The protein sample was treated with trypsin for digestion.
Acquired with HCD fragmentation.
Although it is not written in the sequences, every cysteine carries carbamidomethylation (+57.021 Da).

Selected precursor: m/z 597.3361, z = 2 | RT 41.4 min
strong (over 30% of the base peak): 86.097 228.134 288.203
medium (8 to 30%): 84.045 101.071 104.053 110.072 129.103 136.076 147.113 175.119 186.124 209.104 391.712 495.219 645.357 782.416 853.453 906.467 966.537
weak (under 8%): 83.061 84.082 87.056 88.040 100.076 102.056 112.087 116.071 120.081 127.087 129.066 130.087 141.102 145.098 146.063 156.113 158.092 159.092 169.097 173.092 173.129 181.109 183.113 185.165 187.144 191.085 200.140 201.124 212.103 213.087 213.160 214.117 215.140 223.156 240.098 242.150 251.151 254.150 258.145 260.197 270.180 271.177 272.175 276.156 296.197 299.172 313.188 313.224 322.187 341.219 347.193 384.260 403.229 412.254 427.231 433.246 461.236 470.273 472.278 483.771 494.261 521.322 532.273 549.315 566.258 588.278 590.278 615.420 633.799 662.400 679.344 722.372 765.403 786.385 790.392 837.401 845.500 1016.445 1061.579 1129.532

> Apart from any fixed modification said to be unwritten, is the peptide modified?
No, none to report.

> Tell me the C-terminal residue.
Residue: arginine (R).

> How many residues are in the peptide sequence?
It contains 11 residues.

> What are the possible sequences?
AGVLAHLEDIR
Posterior probability: 0.99

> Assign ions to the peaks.
* 84.045 = Imm-E-H2O
* 86.097 = Imm-L/I
* 88.040 = Imm-D
* 101.071 = a2
* 102.056 = Imm-E
* 110.072 = Imm-H
* 112.087 = Imm-R-NH3
* 129.066 = b2
* 158.092 = y1-NH3
* 175.119 = y1
* 181.109 = internal-AH-CO
* 185.165 = internal-VL-CO
* 200.140 = a3
* 209.104 = internal-AH
* 213.160 = internal-VL
* 223.156 = internal-HL-CO
* 228.134 = b3
* 251.151 = internal-HL
* 270.180 = internal-GVL
* 271.177 = y2-NH3
* 288.203 = y2
* 313.224 = a4
* 322.187 = internal-LAH
* 341.219 = b4
* 384.260 = a5
* 391.712 = y6++
* 403.229 = y3
* 412.254 = b5
* 427.231 = y7++
* 483.771 = y8++
* 495.219 = internal-HLED
* 521.322 = a6
* 532.273 = y4
* 549.315 = b6
* 645.357 = y5
* 662.400 = b7
* 782.416 = y6
* 853.453 = y7
* 906.467 = b9
* 966.537 = y8

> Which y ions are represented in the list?
y1, y2, y3, y4, y5, y6, y7 and y8.

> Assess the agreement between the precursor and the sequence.
theoretical_mz=597.3355; error=+1.0 ppm.